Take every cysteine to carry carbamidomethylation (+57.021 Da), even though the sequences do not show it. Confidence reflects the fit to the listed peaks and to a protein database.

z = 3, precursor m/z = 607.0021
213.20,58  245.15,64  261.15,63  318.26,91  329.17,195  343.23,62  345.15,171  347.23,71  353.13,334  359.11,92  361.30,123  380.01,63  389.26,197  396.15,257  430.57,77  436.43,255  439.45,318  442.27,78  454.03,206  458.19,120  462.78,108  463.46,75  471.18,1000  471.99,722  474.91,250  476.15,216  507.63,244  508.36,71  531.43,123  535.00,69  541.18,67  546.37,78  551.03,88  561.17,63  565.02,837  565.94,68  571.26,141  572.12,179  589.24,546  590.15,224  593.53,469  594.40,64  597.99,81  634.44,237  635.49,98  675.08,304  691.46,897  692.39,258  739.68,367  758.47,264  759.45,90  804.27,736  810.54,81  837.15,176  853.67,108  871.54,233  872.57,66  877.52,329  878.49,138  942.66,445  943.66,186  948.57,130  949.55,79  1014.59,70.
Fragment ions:
380.01 b6^2+
436.43 b7^2+
439.45 y7^2+
462.78 b8-H2O^2+
474.91 y8^2+
531.43 y9^2+
565.02 b9^2+
593.53 b10^2+
634.44 y5
635.49 y5 isotope
675.08 b11^2+
691.46 y6
692.39 y6 isotope
758.47 b6
759.45 b6 isotope
837.15 b14^2+
871.54 b7
872.57 b7 isotope
877.52 y7
878.49 y7 isotope
942.66 b8
943.66 b8 isotope
948.57 y8
949.55 y8 isotope
Plausible peptides:
* RIVEPYIAWGYPNLK | almost certain
Modified residues: none | Calculated mass: 1817.9828 Da | Bonds covered: 7 of 14 | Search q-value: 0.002 | Protein: Large ribosomal subunit protein uL30 (RPL7, P18124) | Position in protein: 134-148 | Organism: Homo sapiens | Specificity: one end was not made by the enzyme | Order not fixed by the main ion series: R1-Y6, P12-L14

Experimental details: Sample: Homo sapiens. Sample details: strain: U1 (HIV-1 infected promonocytic cell line); material: cell lysate, monocytes; treatment: D-biotin (control bait); extract: streptavidin pull-down, low salt wash (TNE50 + 0.1% NP40). Proteolysis: trypsin. The mass spectrometer used was Orbitrap Fusion, with CID as the fragmentation method. Fragment tolerance: 0.5 m/z.